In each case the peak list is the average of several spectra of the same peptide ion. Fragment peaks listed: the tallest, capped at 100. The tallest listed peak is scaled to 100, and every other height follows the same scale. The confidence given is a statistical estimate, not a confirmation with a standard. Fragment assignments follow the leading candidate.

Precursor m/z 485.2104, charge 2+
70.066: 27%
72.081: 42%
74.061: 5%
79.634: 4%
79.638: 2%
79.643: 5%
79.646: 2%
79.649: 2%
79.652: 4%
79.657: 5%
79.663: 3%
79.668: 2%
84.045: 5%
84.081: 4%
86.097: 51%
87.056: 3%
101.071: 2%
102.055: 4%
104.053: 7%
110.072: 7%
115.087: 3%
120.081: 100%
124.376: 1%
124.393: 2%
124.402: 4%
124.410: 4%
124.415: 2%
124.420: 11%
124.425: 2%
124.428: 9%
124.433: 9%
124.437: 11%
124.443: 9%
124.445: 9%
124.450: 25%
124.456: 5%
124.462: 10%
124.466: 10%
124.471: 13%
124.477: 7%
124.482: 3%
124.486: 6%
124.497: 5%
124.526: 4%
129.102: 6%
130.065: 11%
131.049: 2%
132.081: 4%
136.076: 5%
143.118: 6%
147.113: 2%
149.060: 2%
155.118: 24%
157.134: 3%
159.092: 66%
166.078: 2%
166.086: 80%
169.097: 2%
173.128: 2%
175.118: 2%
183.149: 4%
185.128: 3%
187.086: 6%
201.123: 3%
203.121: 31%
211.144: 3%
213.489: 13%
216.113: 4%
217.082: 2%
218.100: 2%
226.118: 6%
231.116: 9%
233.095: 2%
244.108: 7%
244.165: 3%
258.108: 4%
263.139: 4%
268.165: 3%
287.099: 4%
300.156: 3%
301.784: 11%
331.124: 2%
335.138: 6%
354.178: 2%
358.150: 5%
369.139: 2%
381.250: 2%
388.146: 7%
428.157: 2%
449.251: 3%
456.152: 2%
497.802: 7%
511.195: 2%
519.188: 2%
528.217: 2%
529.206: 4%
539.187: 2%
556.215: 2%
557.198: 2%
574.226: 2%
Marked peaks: 166.086 [y1 +F]; 231.116 [b2 +VM]; 203.121 [a2]; 287.099 [internal DNG]; 331.124 [internal TDN]; 358.150 [internal NGW]; 388.146 [internal TDNG]; 72.081 [imm(V)]; 74.061 [imm(T)]; 87.056 [imm(N)]; 104.053 [imm(M)]; 120.081 [imm(F)]; 159.092 [imm(W)]
Best candidate: VMTDNGWF
Estimated probability: 0.90
Other possibilities: none in contention
Molecular formula: C44H60N10O13S
Intensity explained: 43%
Bond coverage: 2 of 7
Protein match: Phosphoglucomutase (pgm, P36938)

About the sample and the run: Source species: Escherichia coli. Peptide fragmentation: HCD.